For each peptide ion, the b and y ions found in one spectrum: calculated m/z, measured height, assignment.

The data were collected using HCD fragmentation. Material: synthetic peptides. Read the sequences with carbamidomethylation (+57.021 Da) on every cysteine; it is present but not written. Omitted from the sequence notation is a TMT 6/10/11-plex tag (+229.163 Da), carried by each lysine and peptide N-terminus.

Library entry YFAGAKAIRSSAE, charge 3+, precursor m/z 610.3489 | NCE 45
148.0604 490 y1
219.0975 210 y2
393.2336 849 b1
540.3019 539 b2
545.8245 80 y8 2+
548.8314 999 b6 2+
549.2627 70 y5
584.3500 769 b7 2+
609.8538 170 y10 2+
611.3391 310 b3
640.8920 250 b8 2+
645.3724 160 y11 2+
662.3468 100 y6
668.3605 390 b4
718.9066 280 y12 2+
733.3839 150 y7
739.3976 170 b5
1090.6418 50 y8
1218.7003 70 y10
1289.7374 90 y11

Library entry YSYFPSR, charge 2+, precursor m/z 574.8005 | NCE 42
175.1190 829 y1
262.1510 50 y2
359.2037 320 y3
393.2336 280 b1
480.2656 669 b2
506.2722 150 y4
643.3289 999 b3
669.3355 110 y5
756.3675 270 y6
790.3973 460 b4

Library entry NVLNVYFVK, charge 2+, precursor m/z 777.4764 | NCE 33
344.2131 749 b1
376.2757 869 y1
443.2816 809 b2
475.3441 410 y2
556.3656 539 b3
622.4125 410 y3
670.4086 609 b4
769.4769 999 b5
785.4759 659 y4
884.5443 180 y5
932.5403 280 b6
998.5872 290 y6
1079.6086 190 b7
1111.6713 250 y7
1178.6771 150 b8
1210.7397 100 y8

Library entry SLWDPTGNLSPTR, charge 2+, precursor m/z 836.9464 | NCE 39
175.1190 130 y1
276.1666 10 y2
317.2022 410 b1
373.2194 100 y3
430.2863 310 b2
460.2514 70 y4
573.3355 40 y5
616.3656 130 b3
687.3784 20 y6
731.3926 769 b4
744.3999 50 y7
845.4476 20 y8
929.4930 20 b6
942.5003 999 y9
986.5145 20 b7
1057.5272 50 y10
1100.5574 50 b8
1213.6415 10 b9
1243.6066 30 y11
1300.6735 10 b10
1356.6907 20 y12

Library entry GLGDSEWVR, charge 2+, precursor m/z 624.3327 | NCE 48
175.1190 999 y1
274.1874 130 y2
287.1917 340 b1
400.2757 170 b2
457.2972 110 b3
460.2667 220 y3
572.3242 649 b4
589.3093 20 y4
659.3562 220 b5
676.3413 230 y5
788.3987 250 b6
791.3682 10 y6
848.3897 20 y7

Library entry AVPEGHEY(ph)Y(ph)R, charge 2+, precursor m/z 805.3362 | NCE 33
175.1190 140 y1
301.2073 420 b1
400.2757 999 b2
475.2507 20 b7 2+
497.3285 20 b3
596.7655 30 b8 2+
605.7020 70 y8 2+
626.3711 160 b4
655.2361 40 y9 2+
661.1783 80 y3
683.3926 40 b5
718.2803 30 b9 2+
790.2209 30 y4
820.4515 50 b6
927.2798 40 y5
949.4941 50 b7
984.3013 150 y6
1210.3966 420 y8
1309.4650 60 y9
1435.5533 30 b9

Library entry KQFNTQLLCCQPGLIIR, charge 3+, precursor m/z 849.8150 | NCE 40
175.1190 559 y1
288.2030 90 y2
294.2177 90 b1 2+
334.7263 20 y6 2+
358.2470 130 b2 2+
401.2871 70 y3
431.7812 110 b3 2+
488.8026 470 b4 2+
514.3712 40 y4
539.3265 410 b5 2+
571.3926 90 y5
587.4281 140 b1
603.3558 999 b6 2+
659.8978 400 b7 2+
668.4454 549 y6
715.4867 80 b2
716.4398 200 b8 2+
796.5040 170 y7
862.5551 50 b3
956.5346 260 y8
976.5980 150 b4
1077.6458 100 b5
1116.5653 539 y9
1205.7042 130 b6
1229.6493 400 y10
1318.7883 70 b7
1342.7334 200 y11
1470.7920 50 y12
1571.8396 30 y13
1685.8826 30 y14

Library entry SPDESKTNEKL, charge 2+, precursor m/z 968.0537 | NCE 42
317.2022 969 b1
489.3598 460 y2
529.2819 999 b3
618.4024 240 y3
658.3245 290 b4
703.9164 270 y8 2+
732.4453 280 y4
745.3566 130 b5
761.4299 160 y9 2+
809.9562 370 y10 2+
833.4930 230 y5
1102.6145 140 b6
1446.7477 140 b9
1618.9053 160 y10

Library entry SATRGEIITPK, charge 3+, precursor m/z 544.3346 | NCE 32
237.1679 143 y2 2+
323.1977 285 b4 2+
376.2757 285 y1
416.2297 571 b6 2+
472.7718 143 b7 2+
473.3285 999 y2
529.3138 428 b8 2+
574.3762 428 y3
579.8376 428 b9 2+
687.4603 285 y4
800.5443 143 y5

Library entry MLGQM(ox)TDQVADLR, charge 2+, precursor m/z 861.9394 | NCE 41
175.1190 310 y1
288.2030 999 y2
361.2107 320 b1
403.2299 30 y3
474.2948 140 b2
531.3162 140 b3
573.3355 20 y5
659.3748 160 b4
701.3940 160 y6
816.4210 100 y7
917.4687 20 y8